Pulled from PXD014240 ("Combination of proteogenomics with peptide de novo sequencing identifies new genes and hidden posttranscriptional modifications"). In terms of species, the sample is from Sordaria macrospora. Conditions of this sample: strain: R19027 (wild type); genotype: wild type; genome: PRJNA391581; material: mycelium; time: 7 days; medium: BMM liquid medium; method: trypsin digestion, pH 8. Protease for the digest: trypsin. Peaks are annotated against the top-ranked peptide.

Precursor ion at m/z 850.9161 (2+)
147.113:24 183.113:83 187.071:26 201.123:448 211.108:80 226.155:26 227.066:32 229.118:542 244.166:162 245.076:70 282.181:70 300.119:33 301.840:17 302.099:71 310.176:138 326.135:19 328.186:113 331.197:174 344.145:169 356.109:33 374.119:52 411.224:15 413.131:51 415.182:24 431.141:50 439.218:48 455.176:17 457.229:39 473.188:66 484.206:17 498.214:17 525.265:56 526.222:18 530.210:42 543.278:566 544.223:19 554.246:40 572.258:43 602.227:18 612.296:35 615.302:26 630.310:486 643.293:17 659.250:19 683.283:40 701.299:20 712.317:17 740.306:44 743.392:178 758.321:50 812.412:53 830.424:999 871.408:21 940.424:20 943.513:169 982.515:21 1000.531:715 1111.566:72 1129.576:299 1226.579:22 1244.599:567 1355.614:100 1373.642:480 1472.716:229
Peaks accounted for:
y1	147.113
y2	244.166
y3	331.197
y5	543.278
y6	630.310
y7	743.392
y8	830.424
y9	943.513
y10	1000.531
y11	1129.576
y12	1244.599
y13	1373.642
y14	1472.716
b2	229.118
b3	328.186
b4	457.229
b5	572.258
b6	701.299
b7	758.321
b8	871.408
y2-H2O	226.155
y5-H2O	525.265
y6-H2O	612.296
y8-H2O	812.412
y10-H2O	982.515
y11-H2O	1111.566
y12-H2O	1226.579
b2-H2O	211.108
b3-H2O	310.176
b4-H2O	439.218
b5-H2O	554.246
b6-H2O	683.283
b7-H2O	740.306
b9-H2O	940.424
a2	201.123
int(EG)	187.071
int(ED-H2O)	227.066
int(ED)	245.076
int(SPD)	300.119
int(DEG)	302.099
int(VED-H2O)	326.135
int(VED)	344.145
int(EDE-H2O)	356.109
int(EDE)	374.119
int(DEGI)	415.182
int(EDEG)	431.141
int(VEDE)	473.188
Leading candidate: EVVEDEGISLSPDSPK
Probability: 99%
Lower-ranked matches: none found
Modifications: none
Elemental formula: C72H117N17O30
Bonds covered: 13 of 15
From protein: AMP-activated protein kinase glycogen-binding domain-containing protein (SMACR_07073, A0A8S8ZLW7)
Position in protein: 1175-1190
Protein's organism: Sordaria macrospora
Precursor neutral mass: 1699.818 Da